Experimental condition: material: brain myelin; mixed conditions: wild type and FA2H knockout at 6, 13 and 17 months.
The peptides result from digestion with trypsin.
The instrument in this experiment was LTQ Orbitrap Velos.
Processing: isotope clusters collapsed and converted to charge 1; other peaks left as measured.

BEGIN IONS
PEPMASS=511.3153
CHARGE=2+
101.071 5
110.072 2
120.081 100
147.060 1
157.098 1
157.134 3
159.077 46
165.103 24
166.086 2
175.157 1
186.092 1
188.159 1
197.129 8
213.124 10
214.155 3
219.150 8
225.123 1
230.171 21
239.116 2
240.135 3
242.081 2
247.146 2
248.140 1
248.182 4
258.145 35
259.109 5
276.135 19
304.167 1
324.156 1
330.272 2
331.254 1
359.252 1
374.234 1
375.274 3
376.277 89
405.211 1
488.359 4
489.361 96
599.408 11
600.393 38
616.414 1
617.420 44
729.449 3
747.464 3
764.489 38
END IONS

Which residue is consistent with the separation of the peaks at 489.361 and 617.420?
The interval measures 128.059 and matches glutamine (Q), residue mass 128.059.

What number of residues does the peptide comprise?
A total of 7 residues.

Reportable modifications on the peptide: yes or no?
Yes, it has a TMT 6/10/11-plex tag on K7.

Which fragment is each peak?
* 376.277 = y1 +K(+229.16)
* 489.361 = y2 +L
* 617.420 = y3 +Q
* 764.489 = y4 +F
* 159.077 = b2 +TG
* 258.145 = b3 +V
* 405.211 = b4 +F
* 359.252 = y1-NH3
* 599.408 = y3-H2O
* 600.393 = y3-NH3
* 747.464 = y4-NH3
* 374.234 = y4-NH3++
* 240.135 = b3-H2O
* 157.098 = internal GV
* 219.150 = internal VF-CO
* 247.146 = internal VF
* 248.140 = internal FQ-CO
* 276.135 = internal FQ
* 304.167 = internal GVF
* 101.071 = immonium Q
* 120.081 = immonium F
* 230.171 = whole tag

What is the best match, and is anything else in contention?
TGVFQLK(+229.16)
Reliability: confident, 98%

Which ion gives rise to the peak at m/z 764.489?
m/z 764.489: y4, the last 4 residues (FQLK), charge 1+.

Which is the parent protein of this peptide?
Leucine-rich repeat-containing protein 57 (Lrrc57, Q9D1G5), residues 16 to 22.

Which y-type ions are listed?
y1, y2, y3 and y4.

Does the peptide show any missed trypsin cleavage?
None were missed.